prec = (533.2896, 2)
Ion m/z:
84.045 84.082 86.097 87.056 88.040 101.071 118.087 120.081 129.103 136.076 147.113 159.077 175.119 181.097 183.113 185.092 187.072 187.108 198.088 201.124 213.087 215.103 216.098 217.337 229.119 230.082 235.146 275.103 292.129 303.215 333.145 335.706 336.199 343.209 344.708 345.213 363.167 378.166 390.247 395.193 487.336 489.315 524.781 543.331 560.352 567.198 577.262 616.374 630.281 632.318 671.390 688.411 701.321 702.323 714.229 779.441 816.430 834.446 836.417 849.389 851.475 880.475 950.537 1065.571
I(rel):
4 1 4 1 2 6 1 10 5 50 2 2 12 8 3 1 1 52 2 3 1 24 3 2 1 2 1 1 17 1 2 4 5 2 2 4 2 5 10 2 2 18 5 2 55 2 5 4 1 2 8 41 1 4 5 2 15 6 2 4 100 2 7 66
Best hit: DVYQAVSKR (prob. 99%)
Mods: none | Theoretical neutral mass: 1064.5615 Da | Intensity explained: 81% | Cleavages seen: 8 of 8 | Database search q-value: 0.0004 | Source protein: Myb/SANT-like DNA-binding domain-containing protein 7 (MSANTD7, A0A1W2PQ72) | Observed mass: 1064.565 Da | Residues the ladder does not order: none
Matched peaks: 84.045 (imm. Q-NH3) | 84.082 (imm. K-NH3) | 88.040 (a1) | 101.071 (imm. Q) | 136.076 (imm. Y) | 175.119 (y1) | 187.108 (a2) | 215.103 (b2) | 292.129 (YQ internal) | 303.215 (y2) | 335.706 (y6-H2O++) | 336.199 (y6-NH3++) | 344.708 (y6++) | 363.167 (YQA internal) | 378.166 (b3) | 390.247 (y3) | 489.315 (y4) | 543.331 (y5-NH3) | 560.352 (y5) | 577.262 (b5) | 671.390 (y6-NH3) | 688.411 (y6) | 834.446 (y7-NH3) | 851.475 (y7) | 950.537 (y8) | 1065.571 (p)

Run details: Organism(s): Homo sapiens. Experimental condition: extract: MHC class I immunoprecipitated peptides. Digestion enzyme: none used. The spectra were recorded on orbitrap.